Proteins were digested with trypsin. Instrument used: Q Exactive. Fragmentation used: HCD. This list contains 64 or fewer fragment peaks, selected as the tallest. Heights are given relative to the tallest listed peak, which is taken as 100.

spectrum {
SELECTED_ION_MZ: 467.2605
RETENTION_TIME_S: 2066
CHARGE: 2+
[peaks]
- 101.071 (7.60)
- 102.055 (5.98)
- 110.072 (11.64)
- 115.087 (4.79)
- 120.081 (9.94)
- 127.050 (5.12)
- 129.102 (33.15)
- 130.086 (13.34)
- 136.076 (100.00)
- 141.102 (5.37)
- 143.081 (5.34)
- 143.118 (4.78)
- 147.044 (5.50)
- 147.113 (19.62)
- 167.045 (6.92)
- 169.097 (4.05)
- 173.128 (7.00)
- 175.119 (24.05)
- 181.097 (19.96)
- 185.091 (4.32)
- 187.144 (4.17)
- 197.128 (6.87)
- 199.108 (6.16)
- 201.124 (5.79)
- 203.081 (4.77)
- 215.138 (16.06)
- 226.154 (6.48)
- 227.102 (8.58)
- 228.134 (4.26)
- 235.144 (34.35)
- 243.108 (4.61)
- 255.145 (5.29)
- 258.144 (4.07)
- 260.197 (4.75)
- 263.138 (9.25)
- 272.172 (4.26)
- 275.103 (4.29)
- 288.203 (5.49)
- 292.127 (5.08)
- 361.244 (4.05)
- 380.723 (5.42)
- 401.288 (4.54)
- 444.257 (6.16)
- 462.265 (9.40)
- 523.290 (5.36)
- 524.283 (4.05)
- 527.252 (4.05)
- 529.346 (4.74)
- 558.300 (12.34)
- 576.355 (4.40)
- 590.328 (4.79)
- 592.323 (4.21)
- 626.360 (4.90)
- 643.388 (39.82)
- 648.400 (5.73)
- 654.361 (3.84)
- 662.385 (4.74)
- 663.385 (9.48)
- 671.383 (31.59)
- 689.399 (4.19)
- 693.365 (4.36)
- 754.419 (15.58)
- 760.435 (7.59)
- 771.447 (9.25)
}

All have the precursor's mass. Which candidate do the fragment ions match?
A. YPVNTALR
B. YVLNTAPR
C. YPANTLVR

Answer: B, YVLNTAPR.

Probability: 99%
Identified fragments: 136.076 Y immonium, 175.119 y(1), 235.144 a(2), 255.145 y(2)-17, 263.138 b(2), 272.172 y(2), 444.257 y(4), 558.300 y(5), 654.361 y(6)-17, 671.383 y(6)